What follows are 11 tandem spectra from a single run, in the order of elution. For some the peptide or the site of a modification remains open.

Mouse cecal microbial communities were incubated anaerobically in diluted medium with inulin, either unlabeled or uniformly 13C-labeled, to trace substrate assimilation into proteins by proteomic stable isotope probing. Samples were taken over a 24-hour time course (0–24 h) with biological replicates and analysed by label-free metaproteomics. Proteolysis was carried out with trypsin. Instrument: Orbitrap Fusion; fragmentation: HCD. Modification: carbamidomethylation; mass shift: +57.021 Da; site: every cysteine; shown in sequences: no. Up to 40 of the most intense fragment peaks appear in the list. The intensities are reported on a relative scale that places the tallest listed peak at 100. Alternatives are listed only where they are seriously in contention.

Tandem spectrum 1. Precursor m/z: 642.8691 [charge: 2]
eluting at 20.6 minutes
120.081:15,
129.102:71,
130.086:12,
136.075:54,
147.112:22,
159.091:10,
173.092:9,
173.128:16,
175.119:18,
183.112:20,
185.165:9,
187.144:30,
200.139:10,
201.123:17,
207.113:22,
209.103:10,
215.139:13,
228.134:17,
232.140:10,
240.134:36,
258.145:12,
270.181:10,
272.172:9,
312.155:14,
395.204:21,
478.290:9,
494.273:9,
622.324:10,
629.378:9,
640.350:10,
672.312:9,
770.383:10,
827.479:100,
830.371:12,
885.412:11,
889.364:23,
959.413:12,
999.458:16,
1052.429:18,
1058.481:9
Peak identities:
* 120.081 = F immonium
* 173.128 = a_2
* 175.119 = y_1
* 183.112 = b_2-H2O
* 201.123 = b_2
* 272.172 = y_2
* 312.155 = b_3-H2O
* 478.290 = y_8++
* 629.378 = y_5
* 827.479 = y_7
ID: VTEKPTPIFPR
Assignment confidence: almost certain
Mods: none; Matched intensity: 30%; Residues whose order the peaks leave open: V1-T2, P5-T6, P7-F9

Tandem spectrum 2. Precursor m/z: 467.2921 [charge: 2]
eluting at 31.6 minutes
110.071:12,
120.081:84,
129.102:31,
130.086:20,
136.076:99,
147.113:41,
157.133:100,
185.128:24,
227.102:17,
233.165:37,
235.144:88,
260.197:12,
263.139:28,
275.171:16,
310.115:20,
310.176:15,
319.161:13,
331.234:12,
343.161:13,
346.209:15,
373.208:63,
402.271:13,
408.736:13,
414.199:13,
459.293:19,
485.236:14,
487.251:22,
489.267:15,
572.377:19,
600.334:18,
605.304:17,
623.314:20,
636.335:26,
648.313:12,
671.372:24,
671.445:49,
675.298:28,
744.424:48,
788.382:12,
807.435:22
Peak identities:
* 129.102 = y_1-H2O
* 130.086 = y_1-NH3
* 136.076 = Y immonium
* 147.113 = y_1
* 235.144 = a_2
* 263.139 = b_2
* 275.171 = y_3
* 346.209 = y_4
* 459.293 = y_5
* 572.377 = y_6
* 671.445 = y_7
ID: YVVILAAGK
Assignment confidence: almost certain
Mods: none; Matched intensity: 37%; Residues whose order the peaks leave open: Y1-V2, A7-G8

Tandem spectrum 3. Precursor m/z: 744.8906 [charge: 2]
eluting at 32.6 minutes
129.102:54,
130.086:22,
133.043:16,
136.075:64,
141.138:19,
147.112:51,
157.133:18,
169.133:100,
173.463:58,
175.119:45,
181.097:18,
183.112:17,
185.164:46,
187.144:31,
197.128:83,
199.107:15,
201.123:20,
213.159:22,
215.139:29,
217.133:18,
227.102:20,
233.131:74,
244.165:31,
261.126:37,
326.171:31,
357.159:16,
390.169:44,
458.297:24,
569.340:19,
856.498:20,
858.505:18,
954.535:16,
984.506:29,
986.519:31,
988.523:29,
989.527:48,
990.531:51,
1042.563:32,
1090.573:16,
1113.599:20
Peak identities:
* 129.102 = y_1-H2O
* 130.086 = y_1-NH3
* 147.112 = y_1
* 197.128 = b_2-CH4SO
* 233.131 = a_2
* 261.126 = b_2
* 326.171 = b_3-CH4SO
* 390.169 = b_3
* 458.297 = y_4
* 986.519 = y_9
ID: M[Oxidation]IEINSVNNPTIK
Assignment confidence: highly likely
Mods: oxidation on M1; Matched intensity: 33%; Residues whose order the peaks leave open: M1-I2, N5-N9, P10-I12

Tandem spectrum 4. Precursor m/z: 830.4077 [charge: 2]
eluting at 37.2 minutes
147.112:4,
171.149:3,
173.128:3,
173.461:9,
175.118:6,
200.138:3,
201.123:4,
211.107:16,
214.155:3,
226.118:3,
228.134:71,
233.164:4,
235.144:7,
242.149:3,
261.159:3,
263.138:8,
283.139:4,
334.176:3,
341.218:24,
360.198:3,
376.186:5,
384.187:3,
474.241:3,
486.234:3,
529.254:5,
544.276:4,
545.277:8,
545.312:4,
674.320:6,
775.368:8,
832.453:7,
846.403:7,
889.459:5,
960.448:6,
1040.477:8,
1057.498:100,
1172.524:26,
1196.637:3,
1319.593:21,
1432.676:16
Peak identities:
* 175.118 = y_1
* 200.138 = a_2
* 211.107 = b_2-NH3
* 214.155 = QL-CO internal
* 228.134 = b_2
* 233.164 = LF-CO internal
* 242.149 = QL internal
* 261.159 = LF internal
* 283.139 = PNA internal
* 341.218 = b_3
* 360.198 = y_3
* 376.186 = LFD internal
* 384.187 = PNAT internal
* 474.241 = y_4
* 529.254 = y_10++
* 545.277 = y_5
* 674.320 = y_6
* 775.368 = y_7
* 846.403 = y_8
* 960.448 = y_9
* 1040.477 = y_10-NH3
* 1057.498 = y_10
* 1172.524 = y_11
* 1319.593 = y_12
* 1432.676 = y_13
ID: VQLFDPNATEANANR
Assignment confidence: almost certain
Mods: none; Matched intensity: 84%; Residues whose order the peaks leave open: V1-Q2, A13-N14

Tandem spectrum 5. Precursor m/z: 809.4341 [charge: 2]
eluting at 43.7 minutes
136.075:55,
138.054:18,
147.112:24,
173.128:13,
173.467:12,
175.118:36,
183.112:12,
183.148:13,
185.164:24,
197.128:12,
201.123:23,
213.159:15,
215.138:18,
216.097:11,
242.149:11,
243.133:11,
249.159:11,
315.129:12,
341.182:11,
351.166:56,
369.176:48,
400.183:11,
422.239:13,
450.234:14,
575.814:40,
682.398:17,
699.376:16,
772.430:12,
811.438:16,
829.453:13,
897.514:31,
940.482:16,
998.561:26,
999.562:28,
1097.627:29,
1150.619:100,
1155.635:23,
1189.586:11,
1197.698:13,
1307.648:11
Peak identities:
* 175.118 = y_1
* 183.112 = a_2
* 341.182 = a_4
* 351.166 = b_4-H2O
* 369.176 = b_4
* 450.234 = b_5-H2O
* 575.814 = y_10++
* 682.398 = y_6
* 811.438 = y_7
* 940.482 = y_8
* 1150.619 = y_10
ID: [Gln->pyro-Glu]-QVGTVPLEEHGTIVR
Assignment confidence: highly likely
Mods: cyclisation to pyroglutamate on the N-terminus; Matched intensity: 41%; Residues whose order the peaks leave open: Q1-T4, P6-L7, H10-V14

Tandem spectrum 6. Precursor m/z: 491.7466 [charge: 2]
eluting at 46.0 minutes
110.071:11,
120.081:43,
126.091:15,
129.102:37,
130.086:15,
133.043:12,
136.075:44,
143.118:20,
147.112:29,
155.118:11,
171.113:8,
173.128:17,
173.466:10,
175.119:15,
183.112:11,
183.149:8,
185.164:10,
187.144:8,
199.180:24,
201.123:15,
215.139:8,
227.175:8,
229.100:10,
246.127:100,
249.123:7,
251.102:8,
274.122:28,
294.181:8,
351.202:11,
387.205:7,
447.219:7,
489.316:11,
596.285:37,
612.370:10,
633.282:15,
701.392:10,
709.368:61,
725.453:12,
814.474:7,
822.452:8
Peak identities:
* 120.081 = F immonium
* 129.102 = y_1-H2O
* 130.086 = y_1-NH3
* 133.043 = a_1
* 143.118 = LG-CO internal
* 147.112 = y_1
* 171.113 = LG internal
* 199.180 = LL-CO internal
* 227.175 = LL internal
* 246.127 = a_2
* 274.122 = b_2
* 294.181 = y_2
* 351.202 = y_3
* 387.205 = b_3
* 596.285 = y_6
* 709.368 = y_7
* 822.452 = y_8
ID: CLLGGMGFK
Assignment confidence: almost certain
Mods: only the fixed ones; Matched intensity: 62%; Residues whose order the peaks leave open: G4-M6

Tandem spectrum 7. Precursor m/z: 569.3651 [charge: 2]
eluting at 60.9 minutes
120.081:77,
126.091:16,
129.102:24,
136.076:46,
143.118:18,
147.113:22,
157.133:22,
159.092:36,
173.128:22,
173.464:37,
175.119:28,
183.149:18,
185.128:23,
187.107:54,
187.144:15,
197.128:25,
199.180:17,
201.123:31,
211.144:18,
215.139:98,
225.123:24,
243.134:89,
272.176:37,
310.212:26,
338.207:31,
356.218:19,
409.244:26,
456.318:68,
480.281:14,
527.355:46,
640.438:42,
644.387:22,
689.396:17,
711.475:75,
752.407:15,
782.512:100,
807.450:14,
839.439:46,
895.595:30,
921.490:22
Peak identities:
* 129.102 = y_1-H2O
* 147.113 = y_1
* 157.133 = IA-CO internal
* 183.149 = PL-CO internal
* 185.128 = IA internal
* 211.144 = PL internal
* 215.139 = a_2
* 225.123 = b_2-H2O
* 243.134 = b_2
* 310.212 = PLV internal
* 338.207 = b_3-H2O
* 356.218 = b_3
* 409.244 = b_4-H2O
* 456.318 = y_4
* 480.281 = b_5-H2O
* 527.355 = y_5
* 640.438 = y_6
* 711.475 = y_7
* 782.512 = y_8
* 895.595 = y_9
ID: ELIAAIAPLVK
Assignment confidence: almost certain
Mods: none; Matched intensity: 58%; Residues whose order the peaks leave open: E1-L2, P8-V10

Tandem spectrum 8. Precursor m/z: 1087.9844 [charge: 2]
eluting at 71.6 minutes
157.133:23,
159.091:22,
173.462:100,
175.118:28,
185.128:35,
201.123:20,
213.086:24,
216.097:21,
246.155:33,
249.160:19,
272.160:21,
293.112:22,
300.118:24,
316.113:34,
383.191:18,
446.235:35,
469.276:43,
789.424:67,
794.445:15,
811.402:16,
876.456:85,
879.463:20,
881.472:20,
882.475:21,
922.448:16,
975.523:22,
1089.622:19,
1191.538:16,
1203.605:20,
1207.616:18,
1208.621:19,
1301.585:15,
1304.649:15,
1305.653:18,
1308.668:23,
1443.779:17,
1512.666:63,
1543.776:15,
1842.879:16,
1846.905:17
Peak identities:
* 316.113 = b_3
* 811.402 = y_6
* 1512.666 = y_13
ID: EDAIAYPDMSGVDQYMEIK
Assignment confidence: less likely
Not ruled out: EDAIAYPDMSGVDQYMELK - less likely

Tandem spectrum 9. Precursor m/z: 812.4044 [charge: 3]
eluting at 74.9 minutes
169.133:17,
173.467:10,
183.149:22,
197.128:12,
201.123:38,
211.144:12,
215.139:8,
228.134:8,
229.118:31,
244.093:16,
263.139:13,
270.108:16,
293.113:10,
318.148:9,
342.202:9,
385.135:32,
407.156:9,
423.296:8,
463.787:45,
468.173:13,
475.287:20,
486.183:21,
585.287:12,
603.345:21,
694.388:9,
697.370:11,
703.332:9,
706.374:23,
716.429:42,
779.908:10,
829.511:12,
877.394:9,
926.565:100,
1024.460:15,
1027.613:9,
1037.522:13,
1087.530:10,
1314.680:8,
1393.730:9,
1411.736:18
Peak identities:
* 183.149 = PI-CO internal
* 201.123 = a_2
* 211.144 = PI internal
* 228.134 = LN internal
* 229.118 = b_2
* 244.093 = NE internal
* 270.108 = PGD internal
* 293.113 = EY internal
* 342.202 = b_3
* 385.135 = PGDD internal
* 407.156 = NEY internal
* 463.787 = y_9++
* 475.287 = y_5
* 486.183 = PGDDT internal
* 585.287 = b_5
* 603.345 = y_6
* 697.370 = y_14-H2O++
* 706.374 = y_14++
* 716.429 = y_7
* 779.908 = y_15++
* 829.511 = y_8
* 877.394 = b_7
* 926.565 = y_9
* 1024.460 = b_8
* 1027.613 = y_10
* 1314.680 = y_13
* 1393.730 = y_14-H2O
* 1411.736 = y_14
ID: DLLNEYEFPGDDTPIIQGSALK
Assignment confidence: almost certain
Mods: none; Matched intensity: 82%; Residues whose order the peaks leave open: D1-L2, N4-E5, Y6-E7, G10-D12, G18-K22

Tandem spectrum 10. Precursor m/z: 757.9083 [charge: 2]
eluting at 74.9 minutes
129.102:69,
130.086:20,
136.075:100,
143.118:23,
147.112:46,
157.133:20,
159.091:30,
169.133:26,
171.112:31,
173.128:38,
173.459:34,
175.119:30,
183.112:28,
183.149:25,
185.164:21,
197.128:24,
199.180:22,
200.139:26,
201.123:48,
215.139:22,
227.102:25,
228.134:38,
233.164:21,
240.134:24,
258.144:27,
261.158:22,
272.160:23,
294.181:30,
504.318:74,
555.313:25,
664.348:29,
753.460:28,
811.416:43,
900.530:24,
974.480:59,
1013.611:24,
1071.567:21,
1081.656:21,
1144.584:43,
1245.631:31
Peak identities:
* 129.102 = y_1-H2O
* 130.086 = y_1-NH3
* 136.075 = Y immonium
* 143.118 = a_2
* 147.112 = y_1
* 171.112 = b_2
* 173.128 = VT-CO internal
* 183.112 = VT-H2O internal
* 201.123 = VT internal
* 233.164 = IF-CO internal
* 240.134 = GVT-H2O internal
* 258.144 = GVT internal
* 261.158 = IF internal
* 272.160 = TGL internal
* 294.181 = y_2
* 504.318 = y_4
* 664.348 = y_5
* 811.416 = y_6
* 974.480 = y_7
* 1144.584 = y_9
* 1245.631 = y_10
ID: LGVTGLYFCPIFK
Assignment confidence: almost certain
Mods: only the fixed ones; Matched intensity: 63%; Residues whose order the peaks leave open: L1-G2, G5-L6, P10-I11

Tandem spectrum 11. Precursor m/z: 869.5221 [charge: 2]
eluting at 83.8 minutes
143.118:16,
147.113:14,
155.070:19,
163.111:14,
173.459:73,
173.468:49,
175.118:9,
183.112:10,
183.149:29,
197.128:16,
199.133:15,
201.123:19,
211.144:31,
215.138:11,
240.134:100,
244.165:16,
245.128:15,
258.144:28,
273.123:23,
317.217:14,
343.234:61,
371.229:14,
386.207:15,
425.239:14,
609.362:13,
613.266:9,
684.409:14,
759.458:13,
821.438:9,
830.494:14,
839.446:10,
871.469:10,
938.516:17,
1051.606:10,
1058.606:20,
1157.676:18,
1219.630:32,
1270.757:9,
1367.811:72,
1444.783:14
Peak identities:
* 147.113 = y_1
* 183.112 = b_2-H2O
* 201.123 = b_2
* 240.134 = b_3-H2O
* 258.144 = b_3
* 317.217 = y_3
* 343.234 = a_4
* 371.229 = b_4
* 425.239 = PIVD internal
* 609.362 = PIVDLA internal
* 684.409 = y_13++
* 759.458 = y_7
* 830.494 = y_8
* 1058.606 = y_10
* 1157.676 = y_11
* 1270.757 = y_12
* 1367.811 = y_13
ID: VTGIPIVDLATEVIIGK
Assignment confidence: almost certain
Mods: none; Matched intensity: 49%; Residues whose order the peaks leave open: V1-T2, D8-L9, T11-I14, I15-G16